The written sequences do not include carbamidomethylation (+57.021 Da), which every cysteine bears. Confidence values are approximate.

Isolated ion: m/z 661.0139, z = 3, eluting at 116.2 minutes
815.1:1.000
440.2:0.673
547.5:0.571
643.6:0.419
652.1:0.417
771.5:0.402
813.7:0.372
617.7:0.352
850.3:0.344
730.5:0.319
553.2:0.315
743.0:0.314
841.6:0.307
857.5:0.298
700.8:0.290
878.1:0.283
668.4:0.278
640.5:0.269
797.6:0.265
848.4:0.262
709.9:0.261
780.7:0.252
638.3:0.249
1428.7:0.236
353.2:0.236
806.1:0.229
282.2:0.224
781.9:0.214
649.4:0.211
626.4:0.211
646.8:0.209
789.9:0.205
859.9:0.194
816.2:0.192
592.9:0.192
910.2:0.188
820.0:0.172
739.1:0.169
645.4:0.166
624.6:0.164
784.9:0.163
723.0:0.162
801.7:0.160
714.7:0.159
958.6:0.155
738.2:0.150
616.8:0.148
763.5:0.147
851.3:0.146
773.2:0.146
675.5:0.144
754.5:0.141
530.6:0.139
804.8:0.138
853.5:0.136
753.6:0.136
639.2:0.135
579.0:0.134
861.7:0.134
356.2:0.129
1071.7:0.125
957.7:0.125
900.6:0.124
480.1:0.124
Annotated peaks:
282.2  y2
353.2  y3
440.2  y4
553.2  y5
668.4  y6
797.6  y7
910.2  y8
626.4  y12^2
813.7  y15^2
878.1  y16^2
356.2  b3
730.5  b6
957.7  b9
1071.7  b10
592.9  b11^2
1428.7  b13
771.5  b14^2
815.1  b15^2
850.3  b16^2
806.1  b15-18^2
841.6  b16-18^2
Ranked matches:
#1 LLEPNYGGINLEDISAPR(+10) - 99%
Modified residues: a heavy SILAC label on R18; Calculated monoisotopic mass: 1980.0192 Da; Backbone bonds with an ion: 11 of 17; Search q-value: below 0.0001; Source protein: NADP-dependent malic enzyme, malate dehydrogenase (maeB, A0A0H3K8Z1); Organism: Staphylococcus aureus; Stretches of unproven order: P4-Y6, G7-I9, P17-R18

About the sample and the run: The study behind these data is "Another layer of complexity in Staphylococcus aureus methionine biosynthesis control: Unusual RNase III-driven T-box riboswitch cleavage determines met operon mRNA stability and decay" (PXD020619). Sample origin: Staphylococcus aureus subsp. aureus str. Newman. Digested with trypsin. Method used for fragmentation: CID. MS2 resolution: low (0.5 m/z tolerance).